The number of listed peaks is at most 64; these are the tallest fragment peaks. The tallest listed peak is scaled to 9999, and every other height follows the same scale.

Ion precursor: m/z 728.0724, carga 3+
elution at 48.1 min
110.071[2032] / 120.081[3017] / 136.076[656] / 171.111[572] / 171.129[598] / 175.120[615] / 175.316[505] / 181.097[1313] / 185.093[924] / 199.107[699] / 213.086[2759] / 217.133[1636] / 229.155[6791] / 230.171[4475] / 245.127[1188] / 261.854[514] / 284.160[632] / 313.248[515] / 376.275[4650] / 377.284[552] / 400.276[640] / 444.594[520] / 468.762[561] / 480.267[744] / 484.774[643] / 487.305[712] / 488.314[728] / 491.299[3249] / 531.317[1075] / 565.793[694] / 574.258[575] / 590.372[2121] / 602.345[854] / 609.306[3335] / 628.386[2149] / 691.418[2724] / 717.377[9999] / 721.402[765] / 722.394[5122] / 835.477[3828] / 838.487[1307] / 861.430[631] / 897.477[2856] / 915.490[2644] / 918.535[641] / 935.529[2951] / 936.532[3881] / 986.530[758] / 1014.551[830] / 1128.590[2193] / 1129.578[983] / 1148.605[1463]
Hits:
1) [TMT6plex]-SYEIITPDVPFTVDK[TMT6plex] (very high)
Modifications: a TMT 6/10/11-plex tag on the N-terminus and a TMT 6/10/11-plex tag on K15; Calculated mass: 2181.1975 Da; Error: -1.0 ppm; Cleavages seen: 12 of 14; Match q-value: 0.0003; Residues the ladder does not order: S1-Y2, P7-D8
Identified fragments: b4 = 722.394, y1 = 376.275, tag ion = 230.171, b6 = 936.532, b5 = 835.477, b3 = 609.306, y2 = 491.299, imm(F) = 120.081, y6 = 935.529, internal PD = 213.086, y4 = 691.418, y3 = 590.372, internal PF-CO = 217.133, b8 = 1148.605, internal TP-H2O = 181.097, y5 = 838.487, internal PF = 245.127, internal PD-CO = 185.093, b2 = 480.267, internal TP = 199.107, imm(Y) = 136.076

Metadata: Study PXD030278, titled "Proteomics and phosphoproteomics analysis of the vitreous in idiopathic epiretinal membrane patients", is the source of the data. Sample origin: Homo sapiens. Conditions of this sample: material: vitreous humor. The digesting enzyme was trypsin. Spectra were acquired by HCD fragmentation; the instrument was Orbitrap Exploris 480.